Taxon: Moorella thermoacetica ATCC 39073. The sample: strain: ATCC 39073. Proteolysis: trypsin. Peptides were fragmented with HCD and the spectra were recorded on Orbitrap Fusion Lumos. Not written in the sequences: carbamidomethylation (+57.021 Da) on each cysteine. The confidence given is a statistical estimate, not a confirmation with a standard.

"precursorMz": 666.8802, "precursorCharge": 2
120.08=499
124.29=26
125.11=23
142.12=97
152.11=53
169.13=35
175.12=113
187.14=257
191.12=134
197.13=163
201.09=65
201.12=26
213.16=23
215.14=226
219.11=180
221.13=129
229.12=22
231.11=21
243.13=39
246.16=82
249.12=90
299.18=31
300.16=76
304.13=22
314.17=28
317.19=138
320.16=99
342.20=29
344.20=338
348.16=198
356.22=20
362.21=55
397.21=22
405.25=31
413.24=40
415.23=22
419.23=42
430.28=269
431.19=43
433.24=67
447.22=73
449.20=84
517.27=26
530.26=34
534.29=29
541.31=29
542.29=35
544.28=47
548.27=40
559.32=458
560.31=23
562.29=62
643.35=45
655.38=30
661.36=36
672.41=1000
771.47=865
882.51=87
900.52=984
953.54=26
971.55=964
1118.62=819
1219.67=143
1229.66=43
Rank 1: LTFAEVIELAAR [near certain]
Modified residues: none | Elemental formula: C61H101N15O18 | Precursor mass error: +0.7 ppm | Intensity explained: 93%
Identified fragments: 672.41 -> y6; 900.52 -> y8; 971.55 -> y9; 771.47 -> y7; 1118.62 -> y10; 120.08 -> imm. F; 559.32 -> y5; 344.20 -> b3-H2O; 430.28 -> y4; 187.14 -> a2; 215.14 -> b2; 348.16 -> int. FAE; 219.11 -> int. FA; 197.13 -> b2-H2O; 1219.67 -> y11; 317.19 -> y3; 191.12 -> int. FA-CO; 221.13 -> int. TF-CO; 175.12 -> y1; 320.16 -> int. TFA; 249.12 -> int. TF; 882.51 -> y8-H2O; 449.20 -> int. TFAE; 246.16 -> y2; 300.16 -> int. AEV; 447.22 -> int. FAEV; 433.24 -> b4; 201.09 -> int. AE; 562.29 -> b5; 362.21 -> b3; 544.28 -> b5-H2O; 643.35 -> b6-H2O; 243.13 -> int. IE; 661.36 -> b6; 542.29 -> y5-NH3; 405.25 -> a4; 655.38 -> y6-NH3; 534.29 -> a5; 541.31 -> y5-H2O; 342.20 -> int. EVI; 314.17 -> int. ELA; 953.54 -> y9-H2O; 213.16 -> int. VI; 415.23 -> b4-H2O; 231.11 -> int. TF-H2O; 356.22 -> int. IEL